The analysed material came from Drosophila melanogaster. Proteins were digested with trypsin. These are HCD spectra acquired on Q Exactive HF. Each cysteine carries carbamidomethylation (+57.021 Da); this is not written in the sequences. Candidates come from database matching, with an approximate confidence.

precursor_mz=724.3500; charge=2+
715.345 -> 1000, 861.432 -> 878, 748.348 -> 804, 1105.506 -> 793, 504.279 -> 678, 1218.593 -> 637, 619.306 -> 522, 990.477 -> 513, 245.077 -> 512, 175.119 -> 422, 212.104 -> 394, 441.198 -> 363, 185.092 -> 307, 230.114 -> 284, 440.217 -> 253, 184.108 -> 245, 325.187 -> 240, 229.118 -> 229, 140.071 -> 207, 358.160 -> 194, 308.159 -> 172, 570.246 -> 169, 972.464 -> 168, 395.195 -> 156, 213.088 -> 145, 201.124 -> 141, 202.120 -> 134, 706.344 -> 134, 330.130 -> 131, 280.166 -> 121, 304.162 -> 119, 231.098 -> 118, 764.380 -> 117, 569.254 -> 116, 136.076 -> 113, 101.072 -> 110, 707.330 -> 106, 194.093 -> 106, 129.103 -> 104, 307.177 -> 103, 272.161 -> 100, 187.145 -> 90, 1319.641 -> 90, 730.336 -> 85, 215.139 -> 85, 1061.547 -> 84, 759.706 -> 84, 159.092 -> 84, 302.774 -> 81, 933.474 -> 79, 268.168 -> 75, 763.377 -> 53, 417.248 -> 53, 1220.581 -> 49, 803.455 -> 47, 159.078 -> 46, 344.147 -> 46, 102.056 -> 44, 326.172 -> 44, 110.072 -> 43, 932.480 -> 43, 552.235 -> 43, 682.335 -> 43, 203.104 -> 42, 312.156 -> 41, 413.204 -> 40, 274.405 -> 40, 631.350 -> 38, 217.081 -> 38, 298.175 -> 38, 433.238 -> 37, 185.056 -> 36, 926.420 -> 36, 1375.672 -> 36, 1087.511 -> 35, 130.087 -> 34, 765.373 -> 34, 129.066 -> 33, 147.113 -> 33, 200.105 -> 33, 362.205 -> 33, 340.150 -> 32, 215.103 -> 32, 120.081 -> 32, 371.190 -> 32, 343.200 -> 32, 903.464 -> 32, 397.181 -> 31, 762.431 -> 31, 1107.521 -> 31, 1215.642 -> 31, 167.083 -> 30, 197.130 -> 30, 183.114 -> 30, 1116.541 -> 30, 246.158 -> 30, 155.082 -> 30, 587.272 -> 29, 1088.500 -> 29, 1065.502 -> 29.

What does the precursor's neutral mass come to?
1446.685 Da, i.e. (m/z − 1.00728) × 2.

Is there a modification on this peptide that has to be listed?
No, there is none to report.

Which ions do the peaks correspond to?
175.119 -> y1, 304.162 -> y2, 417.248 -> y3, 504.279 -> y4, 619.306 -> y5, 748.348 -> y6, 861.432 -> y7, 990.477 -> y8, 1105.506 -> y9, 1218.593 -> y10, 1319.641 -> y11, 230.114 -> b2, 343.200 -> b3, 587.272 -> b5, 730.336 -> y6-H2O, 972.464 -> y8-H2O, 1087.511 -> y9-H2O, 212.104 -> b2-H2O, 213.088 -> b2-NH3, 325.187 -> b3-H2O, 326.172 -> b3-NH3, 440.217 -> b4-H2O, 441.198 -> b4-NH3, 569.254 -> b5-H2O, 570.246 -> b5-NH3, 682.335 -> b6-H2O, 926.420 -> b8-H2O, 101.072 -> a1, 202.120 -> a2, 715.345 -> precursor-H2O²⁺, 183.114 -> internal SL-H2O, 187.145 -> internal TL-CO, 197.130 -> internal TL-H2O, 201.124 -> internal SL, 215.139 -> internal TL, 217.081 -> internal DE-CO, 229.118 -> internal LD, 245.077 -> internal DE, 340.150 -> internal LDE-H2O, 358.160 -> internal LDE, 102.056 -> Imm-E

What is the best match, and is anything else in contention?
QTLDELEDSLER, 99%

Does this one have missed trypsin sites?
There are none.

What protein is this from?
Myosin heavy chain, muscle (Mhc, P05661), residues 1028 to 1039; it is shared, with other genes numbering 2.